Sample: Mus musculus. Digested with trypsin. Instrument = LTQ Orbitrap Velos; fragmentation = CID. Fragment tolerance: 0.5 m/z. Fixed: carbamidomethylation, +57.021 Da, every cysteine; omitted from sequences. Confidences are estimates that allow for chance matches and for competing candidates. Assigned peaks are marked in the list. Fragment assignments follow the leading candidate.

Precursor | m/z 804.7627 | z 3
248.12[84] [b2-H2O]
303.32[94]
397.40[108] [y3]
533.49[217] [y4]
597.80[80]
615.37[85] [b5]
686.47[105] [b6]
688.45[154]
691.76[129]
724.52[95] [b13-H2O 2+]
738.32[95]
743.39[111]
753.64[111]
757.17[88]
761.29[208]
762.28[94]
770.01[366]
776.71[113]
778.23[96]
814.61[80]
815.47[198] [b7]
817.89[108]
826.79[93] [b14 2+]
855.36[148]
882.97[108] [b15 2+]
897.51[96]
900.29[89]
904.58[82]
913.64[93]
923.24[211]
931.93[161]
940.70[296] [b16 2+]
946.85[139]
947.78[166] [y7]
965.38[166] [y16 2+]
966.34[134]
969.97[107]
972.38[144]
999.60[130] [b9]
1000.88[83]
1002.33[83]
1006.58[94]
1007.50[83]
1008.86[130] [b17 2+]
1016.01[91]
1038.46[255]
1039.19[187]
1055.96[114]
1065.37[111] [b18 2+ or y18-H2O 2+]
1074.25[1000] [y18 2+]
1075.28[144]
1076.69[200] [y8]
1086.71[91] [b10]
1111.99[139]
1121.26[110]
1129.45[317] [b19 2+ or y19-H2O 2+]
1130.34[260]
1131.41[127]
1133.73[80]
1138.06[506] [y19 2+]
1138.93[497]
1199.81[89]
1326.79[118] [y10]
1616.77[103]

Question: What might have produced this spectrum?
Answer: {"HQAFMAELASNK(+8.01)EWLDK(+8.01)IEK(+8.01)": 0.99}

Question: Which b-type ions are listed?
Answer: b5, b6, b7, b9, b10, b14, b15, b16 and b17.

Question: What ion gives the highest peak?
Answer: The annotation at m/z 1074.25 is y18 2+, which stands for the last 18 residues (AFMAELASNKEWLDKIEK), charge 2+.

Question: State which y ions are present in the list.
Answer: y3, y4, y7, y8, y10, y16, y18 and y19.